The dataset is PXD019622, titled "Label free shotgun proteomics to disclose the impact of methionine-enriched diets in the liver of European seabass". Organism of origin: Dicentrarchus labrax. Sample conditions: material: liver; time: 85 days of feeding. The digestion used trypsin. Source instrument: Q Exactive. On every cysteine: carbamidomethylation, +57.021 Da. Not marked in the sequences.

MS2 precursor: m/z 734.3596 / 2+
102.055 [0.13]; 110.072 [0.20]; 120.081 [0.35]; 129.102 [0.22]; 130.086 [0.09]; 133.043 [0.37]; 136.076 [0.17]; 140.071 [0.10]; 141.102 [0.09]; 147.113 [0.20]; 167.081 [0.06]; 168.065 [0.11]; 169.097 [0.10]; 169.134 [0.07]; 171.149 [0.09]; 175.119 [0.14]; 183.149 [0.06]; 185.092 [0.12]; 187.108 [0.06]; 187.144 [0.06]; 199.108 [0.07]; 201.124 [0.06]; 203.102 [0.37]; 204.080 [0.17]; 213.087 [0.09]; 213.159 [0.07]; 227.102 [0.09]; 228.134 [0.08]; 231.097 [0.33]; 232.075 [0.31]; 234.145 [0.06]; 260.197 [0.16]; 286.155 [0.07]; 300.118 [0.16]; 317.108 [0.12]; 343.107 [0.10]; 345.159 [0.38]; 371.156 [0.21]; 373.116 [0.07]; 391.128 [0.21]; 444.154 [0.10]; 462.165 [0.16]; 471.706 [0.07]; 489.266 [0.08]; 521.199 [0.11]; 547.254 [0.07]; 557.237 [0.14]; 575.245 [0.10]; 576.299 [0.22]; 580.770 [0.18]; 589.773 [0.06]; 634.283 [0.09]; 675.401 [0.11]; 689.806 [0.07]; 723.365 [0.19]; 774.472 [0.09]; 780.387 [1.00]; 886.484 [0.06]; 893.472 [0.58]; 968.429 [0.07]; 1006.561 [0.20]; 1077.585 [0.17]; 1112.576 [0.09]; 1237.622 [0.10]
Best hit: TECALLGFSNDLK - almost certain
PTMs: only the fixed ones
Chemical formula: C63H102N16O22S
Monoisotopic mass: 1466.7075 Da
Explained intensity: 66%
Protein: Calcium-transporting ATPase (atp2b1a, A0A8C4IC83)
Position in protein: 546-558
Taxon: Dicentrarchus labrax
Precursor neutral mass: 1466.705 Da
Fragment assignments: y_7+ at 780.39, y_8+ at 893.47, int(CAL) at 345.16, C(cam) immonium at 133.04, a_2+ at 203.10, F immonium at 120.08, b_2+ at 231.10, int(CA) at 232.08, y_1-H2O+ at 129.10, y_5+ at 576.30, b_3+ at 391.13, y_1+ at 147.11, y_9+ at 1006.56, y_6+ at 723.37, int(CA-CO) at 204.08, y_10+ at 1077.59, y_2+ at 260.20, b_4+ at 462.17, b_5-H2O+ at 557.24, E immonium at 102.06, int(SND) at 317.11, b_5+ at 575.25, y_11+ at 1237.62, b_4-H2O+ at 444.15, b_2-H2O+ at 213.09, y_1-NH3+ at 130.09, y_4+ at 489.27, a_5+ at 547.25, b_3-H2O+ at 373.12